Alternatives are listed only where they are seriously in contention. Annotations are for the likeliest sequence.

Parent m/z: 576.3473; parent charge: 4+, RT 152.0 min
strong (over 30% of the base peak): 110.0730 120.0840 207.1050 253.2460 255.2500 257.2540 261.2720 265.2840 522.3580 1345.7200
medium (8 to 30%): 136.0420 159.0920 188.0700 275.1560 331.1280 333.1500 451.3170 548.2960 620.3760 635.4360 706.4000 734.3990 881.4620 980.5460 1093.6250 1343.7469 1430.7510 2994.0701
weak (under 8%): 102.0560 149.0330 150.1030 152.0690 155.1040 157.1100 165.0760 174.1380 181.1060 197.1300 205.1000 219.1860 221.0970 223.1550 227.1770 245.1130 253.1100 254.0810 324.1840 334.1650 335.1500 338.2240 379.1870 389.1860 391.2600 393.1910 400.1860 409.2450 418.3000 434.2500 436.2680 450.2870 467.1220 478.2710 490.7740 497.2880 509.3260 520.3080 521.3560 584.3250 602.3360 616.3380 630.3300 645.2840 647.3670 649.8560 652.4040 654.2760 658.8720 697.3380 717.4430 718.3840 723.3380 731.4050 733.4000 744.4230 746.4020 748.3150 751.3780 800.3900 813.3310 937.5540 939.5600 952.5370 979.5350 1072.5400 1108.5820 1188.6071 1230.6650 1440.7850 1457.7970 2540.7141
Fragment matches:
y1 451.3170
y2 522.3580
y3 635.4360
b2 548.2960
b3 647.3670
b4 734.3990
b5 881.4620
b6 980.5460
b7 1093.6250
b8 1230.6650
b10 1457.7970
b3-NH3 630.3300
b10-NH3 1440.7850
a1 391.2600
a2 520.3080
a4 706.4000
a6 952.5370
int IHNL 478.2710
imm. H 110.0730
Suggested sequence: (+304.21)-NEVSFVIHNLPIIAK(+304.21) - high, 99%
Modified residues: a TMTpro tag on the N-terminus and a TMTpro tag on K15 | Formula: C95[13C]14H178N22[15N]4O27 | Calculated monoisotopic mass: 2301.3706 Da | Intensity explained: 22% | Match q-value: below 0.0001 | Observed mass: 2301.360 Da

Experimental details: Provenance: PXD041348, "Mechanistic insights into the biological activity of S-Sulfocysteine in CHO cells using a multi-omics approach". organism=Cricetulus griseus. Protease for the digest: trypsin. The experiment used timsTOF Pro as its mass spectrometer.